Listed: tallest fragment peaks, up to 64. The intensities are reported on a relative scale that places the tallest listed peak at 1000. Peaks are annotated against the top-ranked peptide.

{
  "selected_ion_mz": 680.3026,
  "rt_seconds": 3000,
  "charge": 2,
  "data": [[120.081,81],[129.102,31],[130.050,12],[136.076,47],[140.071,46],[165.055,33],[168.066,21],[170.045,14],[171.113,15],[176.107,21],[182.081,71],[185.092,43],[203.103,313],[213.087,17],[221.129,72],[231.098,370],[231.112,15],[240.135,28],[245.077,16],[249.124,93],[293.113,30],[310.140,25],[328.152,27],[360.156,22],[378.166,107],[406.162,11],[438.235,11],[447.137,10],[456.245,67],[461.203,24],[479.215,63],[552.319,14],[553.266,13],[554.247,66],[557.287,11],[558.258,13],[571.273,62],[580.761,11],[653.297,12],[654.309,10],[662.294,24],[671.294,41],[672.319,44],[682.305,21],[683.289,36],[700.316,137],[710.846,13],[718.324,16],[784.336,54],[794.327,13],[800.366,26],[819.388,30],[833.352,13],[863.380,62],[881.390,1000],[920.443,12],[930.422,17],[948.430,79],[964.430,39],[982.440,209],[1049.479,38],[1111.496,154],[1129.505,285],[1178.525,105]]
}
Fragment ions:
immonium F	120.081
immonium Y	136.076
y1	182.081
a2	203.103
b2-H2O	213.087
FT-CO internal	221.129
b2	231.098
FT-H2O internal	231.112
DE internal	245.077
FT internal	249.124
y2-H2O	293.113
PTE-H2O internal	310.140
PTE internal	328.152
b3-H2O	360.156
b3	378.166
PTEK internal	456.245
b4-H2O	461.203
b4	479.215
y4	554.247
b5-H2O	558.258
PTEKD internal	571.273
b10-H2O 2+	580.761
precursor-H2O 2+	671.294
y5	683.289
PTEKDE internal	700.316
y6	784.336
y7-H2O	863.380
y7	881.390
y8-H2O	964.430
y8	982.440
b9	1049.479
y9-H2O	1111.496
y9	1129.505
b10	1178.525
Potential peptides:
* TEFTPTEKDEY (0.99)
Modifications: none | Error: +2.1 ppm | Explained intensity: 85% | Protein match: Beta-2-microglobulin (B2M, P61769)

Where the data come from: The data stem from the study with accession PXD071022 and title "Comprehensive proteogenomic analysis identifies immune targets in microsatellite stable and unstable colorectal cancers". The sample was obtained from Homo sapiens. Sample details: material: primary tumor tissue (colon); clinical group: colorectal signet ring cell carcinoma; extract: HLA class I peptides (W6/32 immunoprecipitation). Prep note: protease digestion skipped. The measurements were made on Orbitrap Ascend.